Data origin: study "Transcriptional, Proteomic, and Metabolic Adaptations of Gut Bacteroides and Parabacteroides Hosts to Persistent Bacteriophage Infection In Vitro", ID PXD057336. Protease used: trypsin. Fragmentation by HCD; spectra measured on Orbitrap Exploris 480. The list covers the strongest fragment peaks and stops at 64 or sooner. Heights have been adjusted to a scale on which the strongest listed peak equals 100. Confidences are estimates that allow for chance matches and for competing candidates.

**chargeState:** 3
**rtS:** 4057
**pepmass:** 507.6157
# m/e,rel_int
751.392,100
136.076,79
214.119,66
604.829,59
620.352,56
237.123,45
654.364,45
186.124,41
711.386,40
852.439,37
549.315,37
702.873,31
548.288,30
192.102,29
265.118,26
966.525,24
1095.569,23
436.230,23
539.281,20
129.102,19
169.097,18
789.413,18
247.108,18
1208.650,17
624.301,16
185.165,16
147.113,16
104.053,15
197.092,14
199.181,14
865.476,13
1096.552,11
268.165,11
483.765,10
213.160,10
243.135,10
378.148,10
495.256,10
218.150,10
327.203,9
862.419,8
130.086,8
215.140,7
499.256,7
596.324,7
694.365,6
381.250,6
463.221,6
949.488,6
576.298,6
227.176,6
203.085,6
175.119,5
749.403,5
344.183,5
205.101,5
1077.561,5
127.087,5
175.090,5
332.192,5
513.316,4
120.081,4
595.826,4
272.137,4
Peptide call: VNVLETLKEYNAK
Conf.: confident
Could also be: n/a
PTMs: none | Theoretical neutral mass: 1519.8246 Da | Share of listed intensity explained: 54% | Backbone bonds with an ion: 11 of 12 | Protein match: Methylmalonyl-CoA mutase small subunit (mutA, A0A414LG78) | Organism: Bacteroides intestinalis | Observed mass: 1519.825 Da
Assigned peaks:
* 129.102 = y1-H2O
* 130.086 = y1-NH3
* 136.076 = Imm-Y
* 147.113 = y1
* 185.165 = internal VL-CO
* 186.124 = a2
* 197.092 = b2-NH3
* 213.160 = internal VL
* 214.119 = b2
* 215.140 = internal TL
* 218.150 = y2
* 243.135 = internal LE
* 327.203 = internal NVL
* 332.192 = y3
* 344.183 = internal LET
* 483.765 = y8++
* 495.256 = y4
* 539.281 = y9-H2O++
* 548.288 = y9++
* 595.826 = y10-H2O++
* 604.829 = y10++
* 624.301 = y5
* 654.364 = y11++
* 702.873 = y12-NH3++
* 711.386 = y12++
* 865.476 = y7
* 966.525 = y8
* 1077.561 = y9-H2O
* 1095.569 = y9
* 1208.650 = y10
Probably co-isolated: YTMALFNR, 2+, precursor 508.26. Ions: y1 175.119, b2 265.118, y3 436.230, y4 549.315, y5 620.352, y6 751.392, y7 852.439